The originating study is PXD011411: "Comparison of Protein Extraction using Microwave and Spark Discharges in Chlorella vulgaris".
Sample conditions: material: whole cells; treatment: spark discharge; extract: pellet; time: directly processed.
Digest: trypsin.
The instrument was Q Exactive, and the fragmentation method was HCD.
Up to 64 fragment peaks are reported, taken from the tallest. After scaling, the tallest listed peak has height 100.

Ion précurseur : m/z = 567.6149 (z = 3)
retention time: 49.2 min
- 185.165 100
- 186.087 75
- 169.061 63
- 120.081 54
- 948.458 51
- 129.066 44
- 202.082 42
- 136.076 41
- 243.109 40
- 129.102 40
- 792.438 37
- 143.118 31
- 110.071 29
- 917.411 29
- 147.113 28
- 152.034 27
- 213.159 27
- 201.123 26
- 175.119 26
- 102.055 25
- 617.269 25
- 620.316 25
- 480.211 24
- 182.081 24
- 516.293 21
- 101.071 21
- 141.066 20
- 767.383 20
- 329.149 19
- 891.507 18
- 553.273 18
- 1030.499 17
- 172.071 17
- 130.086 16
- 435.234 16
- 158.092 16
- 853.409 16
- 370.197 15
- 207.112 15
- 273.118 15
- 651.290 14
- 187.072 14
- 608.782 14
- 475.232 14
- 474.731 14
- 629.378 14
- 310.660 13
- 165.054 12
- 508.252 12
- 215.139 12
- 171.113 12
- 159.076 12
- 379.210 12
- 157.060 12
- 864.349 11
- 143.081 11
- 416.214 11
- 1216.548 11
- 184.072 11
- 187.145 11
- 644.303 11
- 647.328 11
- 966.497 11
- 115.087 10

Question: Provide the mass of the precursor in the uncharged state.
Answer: Computed: 1699.823 Da. Method: (m/z − 1.00728) × 3.

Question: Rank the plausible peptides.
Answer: VLSNAGELSNVHGM(+15.99)EK
Confidence: 0.99

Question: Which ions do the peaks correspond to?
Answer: 102.055 is Imm-E, 110.071 is Imm-H, 129.102 is y1-H2O+, 130.086 is y1-NH3+, 147.113 is y1+, 185.165 is a2+, 213.159 is b2+, 243.109 is internal-NAG, 273.118 is internal-SNA, 416.214 is y4-CH4SO+, 480.211 is y4+, 553.273 is y5-CH4SO+, 608.782 is y11++, 617.269 is y5+, 644.303 is y12++, 853.409 is y8-CH4SO+, 917.411 is y8+, 966.497 is y9-CH4SO+, 1030.499 is y9+

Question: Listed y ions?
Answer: y1, y4, y5, y8, y9, y11 and y12.

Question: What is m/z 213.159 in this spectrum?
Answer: Ion b2+ is the peak at m/z 213.159: the first 2 residues (VL), charge 1+.

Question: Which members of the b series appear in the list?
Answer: b2.